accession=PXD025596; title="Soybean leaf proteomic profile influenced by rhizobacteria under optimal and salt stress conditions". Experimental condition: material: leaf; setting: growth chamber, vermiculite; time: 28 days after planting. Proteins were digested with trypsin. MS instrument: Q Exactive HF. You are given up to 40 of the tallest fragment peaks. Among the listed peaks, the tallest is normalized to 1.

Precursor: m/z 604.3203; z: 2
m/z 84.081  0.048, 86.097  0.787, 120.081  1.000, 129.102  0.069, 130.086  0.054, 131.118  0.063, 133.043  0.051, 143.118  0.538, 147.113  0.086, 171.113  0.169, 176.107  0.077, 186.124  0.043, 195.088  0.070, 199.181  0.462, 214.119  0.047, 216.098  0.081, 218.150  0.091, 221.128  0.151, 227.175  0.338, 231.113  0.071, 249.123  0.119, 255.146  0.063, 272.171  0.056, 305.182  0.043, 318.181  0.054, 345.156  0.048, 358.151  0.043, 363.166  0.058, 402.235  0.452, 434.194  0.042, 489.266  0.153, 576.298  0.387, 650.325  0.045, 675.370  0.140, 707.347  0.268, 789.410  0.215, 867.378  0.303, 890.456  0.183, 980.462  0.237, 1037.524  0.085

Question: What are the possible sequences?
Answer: GIFTNVSSPSAK (prob. 0.99)

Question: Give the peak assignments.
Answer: 84.081 = K-NH3 immonium, 86.097 = L/I immonium, 120.081 = F immonium, 129.102 = y1-H2O, 130.086 = y1-NH3, 143.118 = a2, 147.113 = y1, 171.113 = b2, 186.124 = internal NV-CO, 214.119 = internal NV, 216.098 = internal TN, 218.150 = y2, 221.128 = internal FT-CO, 231.113 = internal FT-H2O, 249.123 = internal FT, 305.182 = y3, 318.181 = b3, 345.156 = internal FTN-H2O, 363.166 = internal FTN, 402.235 = y4, 489.266 = y5, 576.298 = y6, 675.370 = y7, 789.410 = y8, 890.456 = y9, 1037.524 = y10

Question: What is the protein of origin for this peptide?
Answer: Sedoheptulose-1,7-bisphosphatase, chloroplastic (LOC100786122, I1MZ53), residues 301 to 312 (shared; other genes: 2).

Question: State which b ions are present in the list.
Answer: b2 and b3.